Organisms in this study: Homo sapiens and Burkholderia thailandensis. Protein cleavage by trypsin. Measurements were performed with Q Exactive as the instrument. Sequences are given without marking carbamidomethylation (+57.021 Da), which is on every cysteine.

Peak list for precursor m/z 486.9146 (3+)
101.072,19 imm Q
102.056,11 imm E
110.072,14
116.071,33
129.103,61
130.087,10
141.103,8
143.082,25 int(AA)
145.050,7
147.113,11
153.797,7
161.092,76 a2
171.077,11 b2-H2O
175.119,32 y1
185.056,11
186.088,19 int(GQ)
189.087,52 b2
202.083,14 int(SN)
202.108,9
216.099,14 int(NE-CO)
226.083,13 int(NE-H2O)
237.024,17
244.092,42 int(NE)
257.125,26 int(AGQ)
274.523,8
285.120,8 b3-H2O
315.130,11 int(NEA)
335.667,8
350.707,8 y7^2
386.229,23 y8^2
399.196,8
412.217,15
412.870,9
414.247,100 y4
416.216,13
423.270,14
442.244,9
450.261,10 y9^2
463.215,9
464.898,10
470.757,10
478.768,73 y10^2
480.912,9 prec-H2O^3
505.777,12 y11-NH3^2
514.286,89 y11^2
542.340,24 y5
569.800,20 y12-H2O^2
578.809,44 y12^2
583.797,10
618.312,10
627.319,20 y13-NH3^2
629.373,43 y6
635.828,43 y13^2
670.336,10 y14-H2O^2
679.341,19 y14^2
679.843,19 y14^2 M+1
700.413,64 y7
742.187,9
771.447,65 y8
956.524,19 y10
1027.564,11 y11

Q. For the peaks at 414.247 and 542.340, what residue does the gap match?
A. Measured gap 128.093 versus residue mass 128.095: a match to lysine (K).

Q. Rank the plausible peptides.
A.
1) TSNEAGQAASKPAAR - 0.99

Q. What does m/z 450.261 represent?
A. m/z 450.261, ion y9^2, the last 9 residues (QAASKPAAR), charge 2+.

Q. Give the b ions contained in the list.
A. b2.

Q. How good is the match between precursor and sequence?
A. The theoretical m/z is 486.9147, which gives an error of -0.2 ppm.

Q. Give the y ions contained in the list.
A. y1, y4, y5, y6, y7, y8, y9, y10, y11, y12, y13 and y14.